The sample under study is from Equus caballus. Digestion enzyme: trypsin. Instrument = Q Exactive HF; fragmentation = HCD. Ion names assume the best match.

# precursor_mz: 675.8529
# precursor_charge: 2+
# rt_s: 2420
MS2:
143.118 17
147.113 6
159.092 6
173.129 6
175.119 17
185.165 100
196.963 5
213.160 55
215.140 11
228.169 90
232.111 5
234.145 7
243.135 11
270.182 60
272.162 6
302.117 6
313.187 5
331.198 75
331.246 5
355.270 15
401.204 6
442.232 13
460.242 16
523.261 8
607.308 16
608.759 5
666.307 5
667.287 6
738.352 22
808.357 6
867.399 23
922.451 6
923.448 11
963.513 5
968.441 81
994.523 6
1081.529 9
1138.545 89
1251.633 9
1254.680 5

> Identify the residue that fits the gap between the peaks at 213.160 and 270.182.
Taking the difference yields 57.022, in agreement with glycine (G), residue mass 57.021.

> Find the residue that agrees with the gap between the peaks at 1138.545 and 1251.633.
Measured gap 113.088 versus residue mass 113.084: a match to leucine or isoleucine (L/I).

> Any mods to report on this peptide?
No, none to report.

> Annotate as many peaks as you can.
147.113 y1, 234.145 y2, 331.198 y3, 460.242 y4, 607.308 y5, 738.352 y6, 867.399 y7, 968.441 y8, 1081.529 y9, 1138.545 y10, 1251.633 y11, 213.160 b2, 270.182 b3, 313.187 y3-H2O, 442.232 y4-H2O, 185.165 a2, 215.140 internal-IT, 272.162 internal-GIT, 401.204 internal-GITE

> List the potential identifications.
  VLGITEMFEPSK | 99%

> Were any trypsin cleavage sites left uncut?
No site was missed.